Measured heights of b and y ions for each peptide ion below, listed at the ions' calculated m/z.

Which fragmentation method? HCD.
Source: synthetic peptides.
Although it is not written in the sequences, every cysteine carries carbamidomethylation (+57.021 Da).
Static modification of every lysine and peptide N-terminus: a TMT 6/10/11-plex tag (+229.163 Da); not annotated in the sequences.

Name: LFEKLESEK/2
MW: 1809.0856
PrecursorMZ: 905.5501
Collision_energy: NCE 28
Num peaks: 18
343.254 549 b_1
376.276 999 y_1
490.323 260 b_2
505.318 220 y_2
592.350 999 y_3
596.371 809 y_6^2
609.879 250 b_6^2
619.365 440 b_3
660.892 130 y_7^2
717.916 220 b_8^2
721.393 390 y_4
734.427 629 y_8^2
834.477 280 y_5
976.623 270 b_4
1191.735 270 y_6
1218.750 400 b_6
1434.824 170 b_8
1467.846 150 y_8

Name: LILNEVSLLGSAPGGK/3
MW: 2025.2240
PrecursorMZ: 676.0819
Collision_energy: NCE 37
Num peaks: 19
294.189 230 y_4^2
343.254 30 b_1
376.276 70 y_1
433.297 90 y_2
456.338 70 b_2
490.319 190 y_3
569.422 100 b_3
587.371 999 y_4
658.409 80 y_5
683.465 160 b_4
745.441 70 y_6
802.462 190 y_7
812.508 320 b_5
911.576 120 b_6
998.608 210 b_7
1028.630 10 y_9
1111.692 80 b_8
1224.776 30 b_9
1281.798 10 b_10

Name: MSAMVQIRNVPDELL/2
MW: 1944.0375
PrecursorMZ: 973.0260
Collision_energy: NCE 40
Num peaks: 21
245.186 60 y_2
361.211 559 b_1
448.243 450 b_2
519.280 619 b_3
573.820 320 b_8^2
586.308 90 y_5
630.841 270 b_9^2
650.320 999 b_4
680.376 120 b_10^2
749.389 659 b_5
786.415 699 b_12^2
850.937 90 b_13^2
877.447 659 b_6
955.521 90 y_8
990.531 230 b_7
1068.605 60 y_9
1196.663 80 y_10
1295.732 60 y_11
1426.772 80 y_12
1497.809 80 y_13
1584.841 90 y_14